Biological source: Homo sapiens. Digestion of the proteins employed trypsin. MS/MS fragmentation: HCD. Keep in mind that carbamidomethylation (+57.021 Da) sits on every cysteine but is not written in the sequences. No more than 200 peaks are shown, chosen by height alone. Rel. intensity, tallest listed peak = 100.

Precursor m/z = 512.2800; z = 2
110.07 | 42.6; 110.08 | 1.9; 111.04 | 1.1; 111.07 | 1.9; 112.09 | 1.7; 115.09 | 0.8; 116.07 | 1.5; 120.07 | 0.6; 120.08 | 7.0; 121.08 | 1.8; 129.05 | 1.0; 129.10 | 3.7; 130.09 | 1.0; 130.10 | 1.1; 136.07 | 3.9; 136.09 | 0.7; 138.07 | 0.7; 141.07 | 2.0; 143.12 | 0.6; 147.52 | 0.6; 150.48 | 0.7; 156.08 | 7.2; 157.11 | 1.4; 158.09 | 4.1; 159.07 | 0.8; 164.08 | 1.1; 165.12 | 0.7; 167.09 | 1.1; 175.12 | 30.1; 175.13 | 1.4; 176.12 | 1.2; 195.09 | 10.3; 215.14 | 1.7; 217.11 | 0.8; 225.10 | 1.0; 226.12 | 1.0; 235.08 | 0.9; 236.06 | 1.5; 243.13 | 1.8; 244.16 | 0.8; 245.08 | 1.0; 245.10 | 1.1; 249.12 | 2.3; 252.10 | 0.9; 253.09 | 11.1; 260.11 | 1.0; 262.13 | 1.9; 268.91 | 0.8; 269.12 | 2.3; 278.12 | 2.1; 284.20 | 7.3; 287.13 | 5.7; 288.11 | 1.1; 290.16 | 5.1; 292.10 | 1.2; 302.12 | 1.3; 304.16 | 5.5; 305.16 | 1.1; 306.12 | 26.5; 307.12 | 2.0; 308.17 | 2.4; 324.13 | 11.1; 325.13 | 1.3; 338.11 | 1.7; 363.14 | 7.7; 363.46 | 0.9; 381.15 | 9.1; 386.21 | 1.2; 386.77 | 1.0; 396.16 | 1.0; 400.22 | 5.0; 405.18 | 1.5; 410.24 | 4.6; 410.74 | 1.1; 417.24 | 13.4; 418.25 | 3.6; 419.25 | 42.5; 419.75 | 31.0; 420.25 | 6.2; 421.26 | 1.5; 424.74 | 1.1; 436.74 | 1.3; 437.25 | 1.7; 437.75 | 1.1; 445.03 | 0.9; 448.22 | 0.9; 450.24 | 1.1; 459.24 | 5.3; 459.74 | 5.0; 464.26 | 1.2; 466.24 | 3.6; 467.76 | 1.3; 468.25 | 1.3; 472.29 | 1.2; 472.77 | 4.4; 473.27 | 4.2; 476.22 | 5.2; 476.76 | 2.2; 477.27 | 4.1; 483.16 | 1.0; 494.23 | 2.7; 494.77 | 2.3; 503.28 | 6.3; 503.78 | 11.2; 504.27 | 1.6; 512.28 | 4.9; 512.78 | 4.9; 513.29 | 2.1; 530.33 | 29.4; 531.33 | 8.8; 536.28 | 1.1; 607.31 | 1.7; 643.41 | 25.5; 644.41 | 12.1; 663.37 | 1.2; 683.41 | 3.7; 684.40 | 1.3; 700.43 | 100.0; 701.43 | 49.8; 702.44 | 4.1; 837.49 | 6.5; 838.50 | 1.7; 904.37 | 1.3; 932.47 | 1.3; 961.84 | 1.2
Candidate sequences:
- ADHGLLLER (prob. 0.99)
Mods: none | Molecular formula: C44H74N14O14 | Monoisotopic mass: 1022.5509 Da | Mass error: -5.3 ppm | Bond coverage: 8 of 8 | From protein: Insulin gene enhancer protein ISL-2 (ISL2, Q96A47) | Protein's organism: Homo sapiens | Measured neutral mass: 1022.545 Da | Order not fixed by the main ion series: none
Ion assignments: y1 (175.12); y2 (304.16); y3 (417.24); y4 (530.33); y5 (643.41); y6 (700.43); y7 (837.49); y7 2+ (419.25); y8 2+ (476.76); b3 (324.13); b4 (381.15); b6 (607.31); y1-H2O (157.11); y1-NH3 (158.09); y2-NH3 (287.13); y3-NH3 (400.22); y6-NH3 (683.41); y7-H2O 2+ (410.24); y8-H2O 2+ (467.76); y8-NH3 2+ (468.25); b3-H2O (306.12); b4-H2O (363.14); b5-H2O (476.22); a2 (159.07); parent-H2O 2+ (503.28); int(HG-CO) (167.09); int(HG) (195.09); int(LE-CO) (215.14); int(DH-CO) (225.10); int(LE) (243.13); int(DH) (253.09); int(GLL) (284.20); int(HGL) (308.17); H immonium (110.07); R-NH3 immonium (112.09); H immonium iso1 (111.07); y1 iso1 (176.12); y2 iso1 (305.16); b3-H2O iso1 (307.12); b3 iso1 (325.13); y7-H2O 2+ iso1 (410.74); y3 iso1 (418.25); y7 2+ iso1 (419.75); y7 2+ iso2 (420.25); y4 iso1 (531.33); y5 iso1 (644.41); y6 iso1 (701.43); y6 iso2 (702.44); y7 iso1 (838.50)